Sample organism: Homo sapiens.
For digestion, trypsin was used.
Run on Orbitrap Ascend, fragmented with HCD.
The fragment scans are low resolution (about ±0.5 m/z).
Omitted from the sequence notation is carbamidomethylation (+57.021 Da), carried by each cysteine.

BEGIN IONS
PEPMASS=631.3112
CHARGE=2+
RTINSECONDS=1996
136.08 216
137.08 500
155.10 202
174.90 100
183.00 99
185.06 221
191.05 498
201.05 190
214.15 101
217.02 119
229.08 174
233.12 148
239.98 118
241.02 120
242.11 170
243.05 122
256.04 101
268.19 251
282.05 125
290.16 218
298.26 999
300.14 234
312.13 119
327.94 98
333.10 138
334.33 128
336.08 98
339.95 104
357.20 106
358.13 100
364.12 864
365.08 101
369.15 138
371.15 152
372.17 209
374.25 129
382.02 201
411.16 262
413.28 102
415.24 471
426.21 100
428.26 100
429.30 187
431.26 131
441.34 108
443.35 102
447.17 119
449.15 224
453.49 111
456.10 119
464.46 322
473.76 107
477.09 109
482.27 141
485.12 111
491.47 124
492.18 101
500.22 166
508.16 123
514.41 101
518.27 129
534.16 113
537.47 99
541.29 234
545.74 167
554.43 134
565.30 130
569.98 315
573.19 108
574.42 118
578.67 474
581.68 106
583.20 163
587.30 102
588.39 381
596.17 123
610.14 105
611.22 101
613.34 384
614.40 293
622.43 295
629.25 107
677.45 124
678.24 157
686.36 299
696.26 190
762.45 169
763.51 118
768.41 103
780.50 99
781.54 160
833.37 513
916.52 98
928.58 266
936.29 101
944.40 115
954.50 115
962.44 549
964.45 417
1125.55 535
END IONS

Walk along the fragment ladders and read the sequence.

The precursor at m/z 631.3112, charge 2+, has a neutral mass of 1260.608 Da.

y ions: C-terminus first, starting mass water plus a proton (19.018):
y ion 185.06: +166.04 = an open gap
y ion 298.26: +113.20 = L/I
y ion 413.28: +115.02 = D
y ion 500.22: +86.94 = S
y ion 629.25: +129.03 = E
y ion 686.36: +57.11 = G
y ion 833.37: +147.01 = F
y ion 962.44: +129.07 = E
y ion 1125.55: +163.11 = Y
Intact peptide (MH+) less the final y ion: 136.07 = an open gap

b series, N-terminal residue first, counted from a proton (1.007):
b2 300.14: +299.13 = a gap (could be L/I + W, in either order)
b3 429.30: +129.16 = E
b ion 762.45: +333.15 = a gap (could be F + W, or M(+15.99) + W, in either order)
b ion 964.45: +202.00 = a gap (could be A + M, or D + S, or T + T, in either order)
What is left from the last b ion to MH+ less water: 279.15 = an open gap

That gives (136.07 Da)YEFGESDL(166.04 Da); these steps do not settle the rest. Read L as L or I.

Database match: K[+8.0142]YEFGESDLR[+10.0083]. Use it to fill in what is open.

Gap 136.07 -> K[+8.0142] (136.109)
Gap 166.04 -> R[+10.0083] (166.109)
Calculated mass 1260.611 Da; observed 1260.608 Da.

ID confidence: 0.99
Explained peaks:
298.26: y2
962.44: y8
1125.55: y9
833.37: y7
964.45: b8
686.36: y6
622.43: parent-H2O(2+)
411.16: b3-H2O
300.14: b2
185.06: y1
136.08: Y immonium
429.30: b3
762.45: b6
500.22: y4
944.40: y8-H2O
629.25: y5
413.28: y3